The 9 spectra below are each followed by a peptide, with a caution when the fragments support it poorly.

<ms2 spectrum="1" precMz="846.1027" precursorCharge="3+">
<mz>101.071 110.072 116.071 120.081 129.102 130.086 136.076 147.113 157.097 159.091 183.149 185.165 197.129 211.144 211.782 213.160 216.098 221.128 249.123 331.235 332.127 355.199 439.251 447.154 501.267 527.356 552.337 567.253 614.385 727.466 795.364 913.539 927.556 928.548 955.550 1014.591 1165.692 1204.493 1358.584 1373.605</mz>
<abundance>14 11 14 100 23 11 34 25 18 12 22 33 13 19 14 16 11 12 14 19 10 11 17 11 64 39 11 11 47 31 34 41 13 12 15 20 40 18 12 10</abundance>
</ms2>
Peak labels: 101.07 [a2] | 110.07 [imm(H)] | 129.10 [y1-H2O] | 130.09 [y1-NH3] | 136.08 [imm(Y)] | 147.11 [y1] | 501.27 [y4] | 552.34 [int(PIIDL)] | 567.25 [b6] | 795.36 [b8] | 955.55 [y8] | 1165.69 [y10]
First choice: GAHSAE(me)IDPSTQYPIIDLLPEQK
P(correct): 35%

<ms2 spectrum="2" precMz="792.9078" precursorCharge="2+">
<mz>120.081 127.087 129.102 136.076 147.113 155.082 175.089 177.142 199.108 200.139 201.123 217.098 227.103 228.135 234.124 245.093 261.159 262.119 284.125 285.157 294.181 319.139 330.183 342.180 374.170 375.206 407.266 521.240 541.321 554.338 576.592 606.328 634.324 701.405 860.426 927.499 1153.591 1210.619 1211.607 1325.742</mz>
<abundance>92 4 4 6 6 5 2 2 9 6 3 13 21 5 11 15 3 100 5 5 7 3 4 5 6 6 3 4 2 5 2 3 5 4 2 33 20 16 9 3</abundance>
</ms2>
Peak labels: 120.08 [imm(F)] | 127.09 [int(GP-CO)] | 129.10 [y1-H2O] | 147.11 [y1] | 155.08 [int(GP)] | 199.11 [int(PE-CO)] | 200.14 [int(NL-CO)] | 227.10 [int(PE)] | 228.14 [int(NL)] | 234.12 [a2] | 245.09 [b2-NH3] | 261.16 [int(FL)] | 262.12 [b2] | 284.13 [int(GPE)] | 285.16 [int(NLG)] | 294.18 [y2] | 374.17 [int(PEF)] | 375.21 [b3] | 407.27 [y3] | 521.24 [int(PEFF)] | 554.34 [y4] | 634.32 [int(PEFFL)] | 701.41 [y5] | 927.50 [y7] | 1153.59 [y9] | 1210.62 [y10]
First choice: FNLGPEPEFFLFK
P(correct): 99%
Theoretical neutral mass: 1583.8024 Da; Precursor error: -0.9 ppm

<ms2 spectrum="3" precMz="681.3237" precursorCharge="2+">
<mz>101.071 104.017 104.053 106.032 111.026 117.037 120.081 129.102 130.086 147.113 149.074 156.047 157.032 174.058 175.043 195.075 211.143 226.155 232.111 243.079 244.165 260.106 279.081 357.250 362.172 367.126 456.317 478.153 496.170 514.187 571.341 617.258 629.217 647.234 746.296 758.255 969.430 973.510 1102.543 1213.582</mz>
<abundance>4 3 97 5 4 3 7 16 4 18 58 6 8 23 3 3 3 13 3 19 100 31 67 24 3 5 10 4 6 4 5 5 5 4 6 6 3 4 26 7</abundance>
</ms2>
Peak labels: 101.07 [imm(Q)] | 104.05 [imm(M)] | 120.08 [imm(F)] | 129.10 [y1-H2O] | 130.09 [y1-NH3] | 147.11 [y1] | 211.14 [int(LP)] | 226.16 [y2-H2O] | 232.11 [a2] | 243.08 [b2-NH3] | 244.17 [y2] | 260.11 [b2] | 357.25 [y3] | 362.17 [int(FDV)] | 456.32 [y4] | 571.34 [y5] | 1102.54 [y10] | 1213.58 [y11-NH3]
First choice: MQEN(-nh3)GTFDVLPK
P(correct): 70%

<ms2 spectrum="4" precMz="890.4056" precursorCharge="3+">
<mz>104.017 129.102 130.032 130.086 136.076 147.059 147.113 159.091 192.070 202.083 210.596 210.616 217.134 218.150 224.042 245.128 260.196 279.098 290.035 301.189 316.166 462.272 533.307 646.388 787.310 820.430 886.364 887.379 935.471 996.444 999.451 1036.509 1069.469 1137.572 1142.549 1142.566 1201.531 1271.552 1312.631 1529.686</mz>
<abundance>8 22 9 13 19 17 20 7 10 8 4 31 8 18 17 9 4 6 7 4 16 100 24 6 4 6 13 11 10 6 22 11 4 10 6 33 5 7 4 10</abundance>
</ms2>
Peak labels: 129.10 [y1-H2O] | 130.09 [y1-NH3] | 136.08 [imm(Y)] | 147.11 [y1] | 202.08 [int(SN)] | 217.13 [int(PF-CO)] | 218.15 [y2] | 245.13 [int(PF)] | 279.10 [b2] | 316.17 [int(APF)] | 462.27 [y4] | 533.31 [y5] | 646.39 [y6] | 787.31 [b7] | 820.43 [y7] | 886.36 [b8] | 935.47 [y8] | 999.45 [b9] | 1036.51 [y9] | 1069.47 [b10-NH3] | 1137.57 [y10] | 1271.55 [b12]
First choice: YDAANHDVISNASC[+71.0371]TTN[+0.9840]C[+71.0371]LAPFAK
P(correct): 90%

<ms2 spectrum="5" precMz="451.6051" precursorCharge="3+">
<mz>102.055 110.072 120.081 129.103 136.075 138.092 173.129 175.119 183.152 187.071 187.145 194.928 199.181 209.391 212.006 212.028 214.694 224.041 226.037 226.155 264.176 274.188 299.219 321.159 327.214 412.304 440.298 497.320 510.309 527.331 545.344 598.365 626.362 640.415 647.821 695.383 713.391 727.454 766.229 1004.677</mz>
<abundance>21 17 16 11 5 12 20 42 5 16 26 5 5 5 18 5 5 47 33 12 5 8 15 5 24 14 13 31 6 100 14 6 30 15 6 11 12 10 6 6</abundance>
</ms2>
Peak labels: 102.06 [imm(E)] | 175.12 [y1] | 187.07 [int(GE)] | 274.19 [y2] | 299.22 [a3] | 327.21 [b3] | 412.30 [a4] | 440.30 [b4] | 497.32 [b5] | 510.31 [y5-NH3] | 527.33 [y5] | 598.37 [a6] | 626.36 [b6] | 640.42 [y6] | 695.38 [b7-H2O] | 713.39 [b7]
First choice: RAVIGESIGT(-h2o)IVR
P(correct): 85%
Theoretical neutral mass: 1351.7936 Da; Precursor error: -0.1 ppm

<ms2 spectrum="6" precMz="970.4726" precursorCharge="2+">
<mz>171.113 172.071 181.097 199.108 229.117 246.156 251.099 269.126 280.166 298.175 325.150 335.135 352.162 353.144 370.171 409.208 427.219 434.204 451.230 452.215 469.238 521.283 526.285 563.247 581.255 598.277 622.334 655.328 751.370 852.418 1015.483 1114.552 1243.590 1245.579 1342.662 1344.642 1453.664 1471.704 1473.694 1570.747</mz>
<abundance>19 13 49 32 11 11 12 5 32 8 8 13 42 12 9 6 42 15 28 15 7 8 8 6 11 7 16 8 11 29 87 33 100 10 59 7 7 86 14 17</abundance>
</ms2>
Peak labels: 171.11 [int(PT-CO)] | 172.07 [b2] | 181.10 [int(PT-H2O)] | 199.11 [int(PT)] | 229.12 [int(VE)] | 246.16 [y2] | 269.13 [b3] | 280.17 [int(PTV-H2O)] | 298.18 [int(PTV)] | 352.16 [b4-H2O] | 353.14 [b4-NH3] | 370.17 [b4] | 427.22 [int(PTVE)] | 451.23 [b5-H2O] | 452.22 [b5-NH3] | 469.24 [b5] | 521.28 [y5] | 526.29 [int(PTVEV)] | 581.26 [b6-NH3] | 598.28 [b6] | 622.33 [y6] | 655.33 [int(PTVEVE)] | 751.37 [y7] | 852.42 [y8] | 1015.48 [y9] | 1114.55 [y10] | 1243.59 [y11] | 1342.66 [y12] | 1471.70 [y13]
First choice: GNPTVEVEVYTETGAFGR(me)
P(correct): 85%
Theoretical neutral mass: 1938.9323 Da; Precursor error: -0.9 ppm

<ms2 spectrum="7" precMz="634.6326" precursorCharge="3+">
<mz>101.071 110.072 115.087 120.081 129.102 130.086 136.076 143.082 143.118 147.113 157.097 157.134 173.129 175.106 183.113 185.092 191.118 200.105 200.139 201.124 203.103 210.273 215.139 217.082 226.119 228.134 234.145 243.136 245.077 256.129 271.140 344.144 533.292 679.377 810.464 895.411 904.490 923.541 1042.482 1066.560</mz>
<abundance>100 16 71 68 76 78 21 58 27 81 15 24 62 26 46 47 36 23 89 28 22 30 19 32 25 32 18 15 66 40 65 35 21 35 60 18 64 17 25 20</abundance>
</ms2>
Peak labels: 101.07 [imm(Q)] | 115.09 [a2] | 120.08 [imm(F)] | 129.10 [y1-H2O] | 130.09 [y1-NH3] | 143.08 [b2] | 147.11 [y1] | 271.14 [b3] | 679.38 [y6] | 904.49 [y8]
First choice: AAQVSEEASTPQGFNTLK and an aluminium ion in place of three protons (+23.958 Da), position not fixed by the fragments
P(correct): 40%

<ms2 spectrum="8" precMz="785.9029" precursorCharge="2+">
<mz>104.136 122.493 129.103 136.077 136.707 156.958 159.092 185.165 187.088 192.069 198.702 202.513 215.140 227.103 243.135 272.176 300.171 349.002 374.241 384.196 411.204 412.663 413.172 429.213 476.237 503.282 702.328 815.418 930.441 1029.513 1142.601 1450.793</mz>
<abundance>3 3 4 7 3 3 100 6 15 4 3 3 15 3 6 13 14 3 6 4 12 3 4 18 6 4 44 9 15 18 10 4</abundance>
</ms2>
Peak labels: 129.10 [y1-H2O] | 159.09 [imm(W)] | 215.14 [a2] | 227.10 [int(PE)] | 243.14 [b2] | 272.18 [int(LW-CO)] | 300.17 [int(LW)] | 411.20 [b3-H2O] | 429.21 [b3] | 476.24 [y4] | 702.33 [y6] | 815.42 [y7] | 930.44 [y8] | 1029.51 [y9] | 1142.60 [y10]
First choice: ELWLVDIPEGE(me)EK
P(correct): 45%
Close rivals: ELWLVDIPEGEE(me)K (45%)
Positional isomers that this scan does not fully resolve.

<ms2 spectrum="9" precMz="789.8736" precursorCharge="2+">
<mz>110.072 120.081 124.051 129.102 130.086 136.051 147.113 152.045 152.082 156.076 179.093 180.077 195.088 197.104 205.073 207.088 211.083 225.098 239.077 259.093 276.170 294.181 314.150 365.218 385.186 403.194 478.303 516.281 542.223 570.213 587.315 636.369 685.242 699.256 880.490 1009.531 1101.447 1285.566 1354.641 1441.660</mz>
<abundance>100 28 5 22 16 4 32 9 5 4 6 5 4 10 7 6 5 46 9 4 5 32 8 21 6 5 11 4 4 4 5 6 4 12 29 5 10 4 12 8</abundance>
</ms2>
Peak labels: no assignments
First choice: none found

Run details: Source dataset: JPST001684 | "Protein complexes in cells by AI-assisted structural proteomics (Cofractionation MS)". Derived from Bacillus subtilis subsp. subtilis str. 168. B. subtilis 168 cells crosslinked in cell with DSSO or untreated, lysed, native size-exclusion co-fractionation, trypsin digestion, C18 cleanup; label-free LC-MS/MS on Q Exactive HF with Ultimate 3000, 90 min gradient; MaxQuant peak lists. The peptides come from proteins digested with trypsin.